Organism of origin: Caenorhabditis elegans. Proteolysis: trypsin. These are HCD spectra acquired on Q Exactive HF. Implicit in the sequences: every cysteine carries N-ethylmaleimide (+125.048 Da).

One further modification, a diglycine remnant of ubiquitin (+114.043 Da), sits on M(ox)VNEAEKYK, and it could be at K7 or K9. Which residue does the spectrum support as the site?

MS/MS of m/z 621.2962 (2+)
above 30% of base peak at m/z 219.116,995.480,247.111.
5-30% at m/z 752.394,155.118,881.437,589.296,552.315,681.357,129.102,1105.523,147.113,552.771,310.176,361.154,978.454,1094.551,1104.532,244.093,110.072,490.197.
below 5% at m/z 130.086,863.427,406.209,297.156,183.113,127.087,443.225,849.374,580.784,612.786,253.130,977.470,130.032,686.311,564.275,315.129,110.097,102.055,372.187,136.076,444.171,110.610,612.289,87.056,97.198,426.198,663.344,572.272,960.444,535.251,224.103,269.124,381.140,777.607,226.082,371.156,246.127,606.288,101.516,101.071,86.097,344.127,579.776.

A fit to y1 at 147.113 and y2 at 310.176 is obtained with K7 and not with K9. The location is K7: M(ox)VNEAEK(gg)YK.

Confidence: 0.99
What each peak is: 147.113 y1 +K, 310.176 y2 +Y, 552.315 y3 +K(gg), 681.357 y4 +E, 752.394 y5 +A, 881.437 y6 +E, 995.480 y7 +N, 1094.551 y8 +V, 247.111 b2 +M(ox)V, 361.154 b3 +N, 490.197 b4 +E, 129.102 y1-H2O, 130.086 y1-NH3, 663.344 y4-H2O, 863.427 y6-H2O, 977.470 y7-H2O, 978.454 y7-NH3, 183.113 b2-CH4SO, 297.156 b3-CH4SO, 344.127 b3-NH3, 426.198 b4-CH4SO, 219.116 a2, 589.296 prec-CH4SO²⁺, 612.289 prec-H2O²⁺, 612.786 prec-NH3²⁺, 226.082 int NE-H2O, 244.093 int NE, 315.129 int NEA, 372.187 int EK(gg), 406.209 int K(gg)Y, 443.225 int AEK(gg), 444.171 int NEAE, 535.251 int EK(gg)Y, 572.272 int EAEK(gg), 606.288 int AEK(gg)Y, 87.056 immonium N, 102.055 immonium E, 136.076 immonium Y